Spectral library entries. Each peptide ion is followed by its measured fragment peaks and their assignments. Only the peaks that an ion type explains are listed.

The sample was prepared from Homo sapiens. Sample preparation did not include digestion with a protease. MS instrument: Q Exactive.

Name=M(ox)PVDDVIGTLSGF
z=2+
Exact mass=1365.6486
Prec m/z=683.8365
* 944.441 <0.46> <b9+>
* 926.428 <1.00> <b9-H2O+>
* 880.437 <0.06> <b9-CH4SO+>
* 843.394 <0.35> <b8+>
* 825.385 <0.05> <b8-H2O+>
* 786.369 <0.51> <b7+>
* 779.395 <0.08> <b8-CH4SO+>
* 768.363 <0.06> <b7-H2O+>
* 758.373 <0.05> <a7+>
* 722.373 <0.11> <b7-CH4SO+>
* 694.373 <0.05> <y7+>
* 673.286 <0.82> <b6+>
* 655.275 <0.11> <b6-H2O+>
* 645.290 <0.16> <a6+>
* 639.335 <0.09> <int(PVDDVI)>
* 609.287 <0.08> <b6-CH4SO+>
* 581.293 <0.05> <y6+>
* 574.217 <0.16> <b5+>
* 556.207 <0.04> <b5-H2O+>
* 526.251 <0.13> <int(PVDDV)>
* 459.192 <0.04> <b4+>
* 427.183 <0.08> <int(PVDD)>
* 359.194 <0.06> <int(GTLS)>
* 344.163 <0.10> <b3+>
* 312.155 <0.05> <int(PVD)>
* 310.140 <0.27> <y3+>
* 245.096 <0.05> <b2+>
* 223.107 <0.40> <y2+>
* 201.123 <0.12> <int(LS)>
* 166.086 <0.62> <y1+>
* 145.061 <0.08> <int(SG)>
END
Confidence: almost certain

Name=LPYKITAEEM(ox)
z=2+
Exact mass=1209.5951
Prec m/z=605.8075
* 1097.520 <1.00> <y9+>
* 1079.517 <0.30> <y9-H2O+>
* 1045.555 <0.29> <b9+>
* 1033.517 <0.36> <y9-CH4SO+>
* 1027.557 <0.06> <b9-H2O+>
* 1000.463 <0.38> <y8+>
* 982.453 <0.14> <y8-H2O+>
* 837.405 <0.14> <y7+>
* 819.391 <0.11> <y7-H2O+>
* 787.471 <0.13> <b7+>
* 716.437 <0.11> <b6+>
* 674.388 <0.10> <int(PYKITA)>
* 615.393 <0.11> <b5+>
* 603.351 <0.10> <int(PYKIT)>
* 597.381 <0.09> <b5-H2O+>
* 596.221 <0.08> <y5+>
* 502.303 <0.21> <b4+>
* 495.176 <0.07> <y4+>
* 431.176 <0.08> <y4-CH4SO+>
* 406.128 <0.11> <y3-H2O+>
* 389.219 <0.20> <int(PYK)>
* 295.096 <0.17> <y2+>
* 277.085 <0.42> <y2-H2O+>
* 261.123 <0.08> <int(PY)>
* 233.128 <0.10> <int(PY-CO)>
* 211.144 <0.14> <b2+>
* 183.149 <0.17> <a2+>
* 166.053 <0.70> <y1+>
* 136.076 <0.23> <immonium Y>
END
Confidence: almost certain

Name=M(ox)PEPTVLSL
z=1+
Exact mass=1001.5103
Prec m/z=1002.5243
* 984.506 <0.12> <parent-H2O+>
* 938.518 <1.00> <parent-CH4SO+>
* 871.422 <0.12> <b8+>
* 855.484 <0.03> <y8+>
* 853.419 <0.07> <b8-H2O+>
* 807.429 <0.06> <b8-CH4SO+>
* 784.389 <0.37> <b7+>
* 766.382 <0.07> <b7-H2O+>
* 758.436 <0.05> <y7+>
* 756.395 <0.05> <a7+>
* 720.391 <0.22> <b7-CH4SO+>
* 671.306 <0.34> <b6+>
* 653.296 <0.14> <b6-H2O+>
* 643.315 <0.09> <a6+>
* 637.352 <0.04> <int(PEPTVL)>
* 629.387 <0.56> <y6+>
* 611.377 <0.04> <y6-H2O+>
* 607.310 <0.14> <b6-CH4SO+>
* 572.237 <0.13> <b5+>
* 544.244 <0.04> <a5+>
* 508.237 <0.03> <b5-CH4SO+>
* 498.294 <0.04> <int(PTVLS)>
* 425.205 <0.02> <int(PEPT)>
* 411.260 <0.11> <int(PTVL)>
* 407.193 <0.04> <b4-CH4SO+>
* 374.138 <0.21> <b3+>
* 310.140 <0.03> <b3-CH4SO+>
* 298.177 <0.05> <int(PTV)>
* 280.167 <0.03> <int(PTV-H2O)>
* 245.095 <0.10> <b2+>
* 219.132 <0.02> <y2+>
* 181.098 <0.02> <b2-CH4SO+>
END
Confidence: almost certain

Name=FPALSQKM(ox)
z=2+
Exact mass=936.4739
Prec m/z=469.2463
* 790.417 <1.00> <y7+>
* 726.408 <0.10> <y7-CH4SO+>
* 693.359 <0.76> <y6+>
* 629.357 <0.22> <y6-CH4SO+>
* 625.365 <0.10> <int(PALSQK)>
* 622.325 <0.50> <y5+>
* 604.308 <0.06> <y5-H2O+>
* 558.328 <0.07> <y5-CH4SO+>
* 509.237 <0.43> <y4+>
* 422.206 <0.10> <y3+>
* 344.193 <0.04> <int(SQK)>
* 316.165 <0.12> <b3+>
* 294.148 <0.23> <y2+>
* 282.181 <0.11> <int(PAL)>
* 245.128 <0.19> <b2+>
* 217.133 <0.26> <a2+>
* 216.098 <0.08> <int(SQ)>
* 169.097 <0.27> <int(PA)>
* 141.102 <0.11> <int(PA-CO)>
END
Confidence: almost certain